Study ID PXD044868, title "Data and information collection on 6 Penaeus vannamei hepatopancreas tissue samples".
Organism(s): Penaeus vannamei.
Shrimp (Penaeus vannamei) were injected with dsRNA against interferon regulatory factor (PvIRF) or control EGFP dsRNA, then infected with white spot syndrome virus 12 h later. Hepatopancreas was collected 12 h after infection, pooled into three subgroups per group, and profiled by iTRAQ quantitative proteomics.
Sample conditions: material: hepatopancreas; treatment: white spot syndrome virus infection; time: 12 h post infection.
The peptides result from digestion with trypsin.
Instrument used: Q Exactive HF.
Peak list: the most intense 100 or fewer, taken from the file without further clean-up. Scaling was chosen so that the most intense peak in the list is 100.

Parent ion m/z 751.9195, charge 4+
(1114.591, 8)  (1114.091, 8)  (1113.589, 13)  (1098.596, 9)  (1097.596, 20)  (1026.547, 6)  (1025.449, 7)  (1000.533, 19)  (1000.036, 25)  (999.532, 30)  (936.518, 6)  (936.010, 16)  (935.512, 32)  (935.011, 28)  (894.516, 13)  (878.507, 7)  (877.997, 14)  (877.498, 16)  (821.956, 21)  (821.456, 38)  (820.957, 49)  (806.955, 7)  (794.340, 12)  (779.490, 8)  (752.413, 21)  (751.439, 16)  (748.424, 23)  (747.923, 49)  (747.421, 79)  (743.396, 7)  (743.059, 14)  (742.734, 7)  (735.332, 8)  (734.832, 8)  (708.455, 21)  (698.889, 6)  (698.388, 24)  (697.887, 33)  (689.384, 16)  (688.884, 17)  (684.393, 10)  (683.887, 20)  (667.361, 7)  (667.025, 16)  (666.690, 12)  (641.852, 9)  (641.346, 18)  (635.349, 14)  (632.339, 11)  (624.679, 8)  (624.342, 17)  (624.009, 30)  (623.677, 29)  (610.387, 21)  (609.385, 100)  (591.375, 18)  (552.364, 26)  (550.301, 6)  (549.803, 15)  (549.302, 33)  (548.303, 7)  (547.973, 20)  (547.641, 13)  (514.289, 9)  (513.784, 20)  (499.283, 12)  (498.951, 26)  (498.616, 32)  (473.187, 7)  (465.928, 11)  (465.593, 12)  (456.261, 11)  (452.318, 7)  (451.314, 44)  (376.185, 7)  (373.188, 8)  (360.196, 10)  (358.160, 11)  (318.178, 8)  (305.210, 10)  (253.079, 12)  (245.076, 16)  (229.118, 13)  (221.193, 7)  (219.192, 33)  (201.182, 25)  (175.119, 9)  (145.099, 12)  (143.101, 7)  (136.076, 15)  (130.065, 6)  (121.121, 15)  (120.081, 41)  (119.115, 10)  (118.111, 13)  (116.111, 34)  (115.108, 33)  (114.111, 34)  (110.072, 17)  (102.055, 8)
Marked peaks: 102.06 immonium E, 110.07 immonium H, 114.11 tag reporter, 115.11 tag reporter, 116.11 tag reporter, 118.11 tag reporter, 119.12 tag reporter, 121.12 tag reporter, 229.12 int. ID, 245.08 int. DE, 305.21 cleaved tag, 358.16 int. IDE, 376.19 int. FID, 451.31 y1, 452.32 y1 iso1, 465.59 b10+++, 465.93 b10+++ iso1, 473.19 int. DEID, 498.62 b11+++, 498.95 b11+++ iso1, 499.28 b11+++ iso2, 513.78 b6++, 514.29 b6++ iso1, 547.64 b12+++, 547.97 b12+++ iso1, 548.30 b12+++ iso2, 549.30 b7++, 549.80 b7++ iso1, 550.30 b7++ iso2, 552.36 y2, 591.38 y3-H2O, 609.39 y3, 610.39 y3 iso1, 623.68 b14+++, 624.01 b14+++ iso1, 624.34 b14+++ iso2, 624.68 b14+++ iso3, 632.34 b9-H2O++, 641.35 b9++, 641.85 b9++ iso1, 666.69 b15+++, 667.03 b15+++ iso1, 667.36 b15+++ iso2, 688.88 b10-H2O++, 689.38 b10-H2O++ iso1, 697.89 b10++, 698.39 b10++ iso1, 698.89 b10++ iso2, 708.46 y4, 742.73 b17+++, 747.42 b11++, 747.92 b11++ iso1, 748.42 b11++ iso2, 779.49 y5, 820.96 b12++, 821.46 b12++ iso1, 821.96 b12++ iso2, 877.50 b13++, 878.00 b13++ iso1, 894.52 y6, 935.01 b14++, 935.51 b14++ iso1, 936.01 b14++ iso2, 936.52 b14++ iso3, 999.53 b15++, 1000.04 b15++ iso1, 1000.53 b15++ iso2, 1097.60 b7, 1098.60 b7 iso1, 1113.59 b17++, 1114.09 b17++ iso1, 1114.59 b17++ iso2
Assignment: [iTRAQ8plex]-RVAEEHAPSIVFIDEIDAVGTK[iTRAQ8plex]
Conf.: near certain, 99%
Elemental formula: C120[13C]14H218N34[15N]2O41
Calculated monoisotopic mass: 3003.6491 Da
Precursor mass error: -0.1 ppm
Intensity explained: 80%
Bonds covered: 15 of 21
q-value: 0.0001
Source protein: 26S protease regulatory subunit 4 (C7M84_023157, A0A3R7NCQ6)
Residues: 233-254
Organism: Penaeus vannamei
Order not shown by the fragments: R1-H6, P8-S9